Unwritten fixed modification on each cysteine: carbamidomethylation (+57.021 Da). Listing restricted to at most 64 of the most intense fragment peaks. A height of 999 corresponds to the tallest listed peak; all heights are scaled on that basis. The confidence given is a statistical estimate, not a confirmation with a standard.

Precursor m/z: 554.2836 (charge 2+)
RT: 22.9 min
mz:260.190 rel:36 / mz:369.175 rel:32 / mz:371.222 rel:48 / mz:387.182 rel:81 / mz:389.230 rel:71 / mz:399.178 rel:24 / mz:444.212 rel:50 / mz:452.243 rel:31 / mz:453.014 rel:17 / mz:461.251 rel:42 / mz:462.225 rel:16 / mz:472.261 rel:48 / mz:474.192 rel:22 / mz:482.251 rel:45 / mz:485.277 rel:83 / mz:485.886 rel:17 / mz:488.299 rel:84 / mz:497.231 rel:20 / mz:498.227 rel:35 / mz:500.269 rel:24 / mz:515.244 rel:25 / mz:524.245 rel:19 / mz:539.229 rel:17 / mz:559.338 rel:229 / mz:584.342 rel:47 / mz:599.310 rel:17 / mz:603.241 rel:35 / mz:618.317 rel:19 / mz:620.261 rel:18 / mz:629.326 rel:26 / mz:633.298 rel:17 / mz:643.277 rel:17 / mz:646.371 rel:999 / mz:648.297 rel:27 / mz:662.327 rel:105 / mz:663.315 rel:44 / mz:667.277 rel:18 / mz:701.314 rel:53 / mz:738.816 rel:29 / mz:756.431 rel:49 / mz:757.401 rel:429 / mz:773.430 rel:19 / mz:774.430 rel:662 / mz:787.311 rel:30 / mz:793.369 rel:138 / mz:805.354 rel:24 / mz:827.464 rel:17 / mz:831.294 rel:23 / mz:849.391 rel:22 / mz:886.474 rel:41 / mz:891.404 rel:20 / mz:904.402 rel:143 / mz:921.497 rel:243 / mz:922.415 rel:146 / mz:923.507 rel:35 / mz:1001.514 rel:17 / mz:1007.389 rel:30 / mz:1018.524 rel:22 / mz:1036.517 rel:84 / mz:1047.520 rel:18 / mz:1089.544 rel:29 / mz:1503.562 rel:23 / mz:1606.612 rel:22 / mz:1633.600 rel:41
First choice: ADFQSAVEIK - 99%
PTMs: none
Molecular formula: C49H78N12O17
Theoretical neutral mass: 1106.5608 Da
Organism: Periconia digitata
Neutral mass: 1106.553 Da
Stretches of unproven order: I9-K10
Marked peaks: 260.190 = y2 +IK; 389.230 = y3 +E; 488.299 = y4 +V; 559.338 = y5 +A; 646.371 = y6 +S; 774.430 = y7 +Q; 921.497 = y8 +F; 461.251 = y8++; 1036.517 = y9 +D; 620.261 = b6; 371.222 = y3-H2O; 757.401 = y7-NH3; 452.243 = y8-H2O++; 1018.524 = y9-H2O; 603.241 = b6-NH3; 701.314 = b7-H2O; 387.182 = int(SAVE)

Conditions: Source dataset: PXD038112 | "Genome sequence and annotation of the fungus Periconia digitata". The analysed material came from Periconia digitata. Sample conditions: strain: Y3 (CNCM I-4278); material: mycelium. Proteins were proteolysed with trypsin. Measured on timsTOF Pro.